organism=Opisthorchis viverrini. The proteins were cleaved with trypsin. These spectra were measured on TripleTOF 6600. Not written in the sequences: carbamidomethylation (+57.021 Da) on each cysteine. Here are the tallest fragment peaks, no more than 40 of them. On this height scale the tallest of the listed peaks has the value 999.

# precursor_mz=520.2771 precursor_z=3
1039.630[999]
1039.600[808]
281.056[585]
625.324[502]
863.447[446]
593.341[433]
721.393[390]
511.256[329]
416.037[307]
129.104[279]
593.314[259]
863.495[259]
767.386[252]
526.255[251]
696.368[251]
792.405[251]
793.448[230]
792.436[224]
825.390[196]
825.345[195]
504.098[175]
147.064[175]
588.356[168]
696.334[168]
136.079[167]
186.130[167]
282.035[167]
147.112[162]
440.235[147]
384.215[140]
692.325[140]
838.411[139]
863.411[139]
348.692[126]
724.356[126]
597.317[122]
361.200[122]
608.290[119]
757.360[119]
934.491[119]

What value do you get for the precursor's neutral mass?
Neutral mass: 1557.809 Da; formula: (m/z − 1.00728) × 3.

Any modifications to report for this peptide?
No, none to report.

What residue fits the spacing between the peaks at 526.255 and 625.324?
The difference is 99.069, which corresponds to valine (V), residue mass 99.068.

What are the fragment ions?
147.11 -> y1 +K, 593.34 -> y5, 721.39 -> y6 +Q, 361.20 -> y6++, 792.44 -> y7 +A, 863.45 -> y8 +A, 934.49 -> y9 +A, 526.26 -> b5, 625.32 -> b6 +V, 696.37 -> b7 +A, 348.69 -> b7++, 129.10 -> y1-H2O

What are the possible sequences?
GKPENVAAAQGEFLK
Assignment confidence: 0.99
Not ruled out: none in contention

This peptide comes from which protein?
Fructose-bisphosphate aldolase (T265_12938, A0A075AIH6), residues 347 to 361 (shared; other genes: 1).

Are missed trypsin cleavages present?
Count: 0.

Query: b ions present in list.
b5, b6 and b7.

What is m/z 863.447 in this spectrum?
The signal at m/z 863.447 is annotated y8: the last 8 residues (AAQGEFLK), charge 1+.